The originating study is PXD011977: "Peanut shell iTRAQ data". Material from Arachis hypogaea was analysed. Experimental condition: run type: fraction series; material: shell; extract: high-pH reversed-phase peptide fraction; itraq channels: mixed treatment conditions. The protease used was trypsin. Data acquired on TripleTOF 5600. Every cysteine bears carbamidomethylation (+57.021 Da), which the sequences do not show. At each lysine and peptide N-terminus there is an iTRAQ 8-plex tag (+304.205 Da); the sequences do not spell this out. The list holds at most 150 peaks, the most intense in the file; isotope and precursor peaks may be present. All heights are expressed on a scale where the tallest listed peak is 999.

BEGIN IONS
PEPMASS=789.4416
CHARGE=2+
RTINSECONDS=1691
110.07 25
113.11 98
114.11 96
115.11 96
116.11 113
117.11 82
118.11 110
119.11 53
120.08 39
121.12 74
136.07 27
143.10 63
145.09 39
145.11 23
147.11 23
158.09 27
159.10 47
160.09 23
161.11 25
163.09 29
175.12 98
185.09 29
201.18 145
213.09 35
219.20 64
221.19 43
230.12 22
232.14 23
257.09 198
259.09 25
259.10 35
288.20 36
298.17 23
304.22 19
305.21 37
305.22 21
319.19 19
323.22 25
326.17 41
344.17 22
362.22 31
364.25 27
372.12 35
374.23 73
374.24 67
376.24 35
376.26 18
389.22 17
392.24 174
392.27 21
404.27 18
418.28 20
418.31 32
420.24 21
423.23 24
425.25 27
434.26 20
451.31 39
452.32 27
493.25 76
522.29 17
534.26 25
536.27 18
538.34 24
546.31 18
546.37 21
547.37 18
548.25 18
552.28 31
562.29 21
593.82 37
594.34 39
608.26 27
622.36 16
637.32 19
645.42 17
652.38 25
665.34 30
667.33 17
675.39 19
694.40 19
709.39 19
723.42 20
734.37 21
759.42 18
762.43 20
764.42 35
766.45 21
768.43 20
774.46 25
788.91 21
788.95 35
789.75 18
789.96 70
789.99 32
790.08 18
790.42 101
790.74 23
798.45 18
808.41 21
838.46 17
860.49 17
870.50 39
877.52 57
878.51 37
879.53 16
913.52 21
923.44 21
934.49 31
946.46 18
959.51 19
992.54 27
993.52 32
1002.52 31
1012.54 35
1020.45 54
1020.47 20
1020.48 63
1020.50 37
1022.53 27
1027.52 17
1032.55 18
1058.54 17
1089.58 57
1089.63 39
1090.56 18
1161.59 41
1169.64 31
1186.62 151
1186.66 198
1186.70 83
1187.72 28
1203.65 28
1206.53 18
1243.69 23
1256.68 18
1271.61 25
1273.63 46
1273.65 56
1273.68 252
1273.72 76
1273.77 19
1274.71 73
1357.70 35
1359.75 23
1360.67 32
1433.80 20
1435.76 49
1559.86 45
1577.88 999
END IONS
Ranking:
* SPPDIVLYVDR	99%
Monoisotopic mass: 1576.8768 Da
Matched intensity: 38%
Cleavages seen: 9 of 10
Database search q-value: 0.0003
Observed mass: 1576.869 Da
Order not fixed by the main ion series: V9-D10
Fragment ions: y1 (175.12), y3 (389.22), y4 (552.28), y5 (665.34), y6 (764.42), y7 (877.52), y8 (992.54), y9 (1089.58), y10 (1186.66), y10++ (593.82), b1 (392.24), b6 (913.52), y1-NH3 (158.09), y4-H2O (534.26), y7-NH3 (860.49), y10-NH3 (1169.64), a1 (364.25), p (1577.88), immonium Y (136.07), reporter (113.11), reporter (114.11), reporter (115.11), reporter (116.11), reporter (117.11), reporter (118.11), reporter (119.11), reporter (121.12)